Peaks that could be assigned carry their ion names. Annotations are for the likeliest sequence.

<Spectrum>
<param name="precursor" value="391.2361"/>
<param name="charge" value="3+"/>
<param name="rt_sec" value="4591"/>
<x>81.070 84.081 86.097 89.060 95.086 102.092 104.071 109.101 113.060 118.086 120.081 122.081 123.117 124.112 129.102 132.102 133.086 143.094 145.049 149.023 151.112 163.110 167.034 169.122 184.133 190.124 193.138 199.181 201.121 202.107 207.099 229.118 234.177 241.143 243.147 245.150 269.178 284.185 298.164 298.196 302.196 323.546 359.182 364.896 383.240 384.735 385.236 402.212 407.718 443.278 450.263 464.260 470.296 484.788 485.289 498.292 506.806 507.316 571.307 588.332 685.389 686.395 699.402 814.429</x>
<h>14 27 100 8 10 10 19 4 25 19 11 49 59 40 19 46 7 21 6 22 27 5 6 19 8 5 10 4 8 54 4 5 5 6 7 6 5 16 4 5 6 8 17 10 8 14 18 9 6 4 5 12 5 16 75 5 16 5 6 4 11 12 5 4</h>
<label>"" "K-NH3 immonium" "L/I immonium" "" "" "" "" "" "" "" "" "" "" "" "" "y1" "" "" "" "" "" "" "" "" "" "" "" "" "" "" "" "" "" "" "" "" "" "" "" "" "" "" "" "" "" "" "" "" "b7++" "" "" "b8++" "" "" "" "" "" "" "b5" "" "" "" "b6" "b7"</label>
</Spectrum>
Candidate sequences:
- KEAELKDLLL (confident, 98%)
Molecular formula: C53H94N12O17
Bond coverage: 5 of 9
From protein: Wee1-like protein kinase (WEE1, P30291)
Protein positions: 399-408
Organism: Homo sapiens
Precursor neutral mass: 1170.686 Da
Order not shown by the fragments: K1-L5

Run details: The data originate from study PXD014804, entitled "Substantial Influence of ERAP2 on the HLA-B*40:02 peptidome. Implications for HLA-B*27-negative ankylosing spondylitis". The sample comes from Homo sapiens. Sample conditions: strain: HMy2.C1R transfected with HLA-B*40:02; material: B lymphoblastoid cells; extract: HLA class I-bound peptides (W6/32 immunoaffinity, acid elution). Undigested sample; no protease applied. Run on Q Exactive, fragmented with HCD.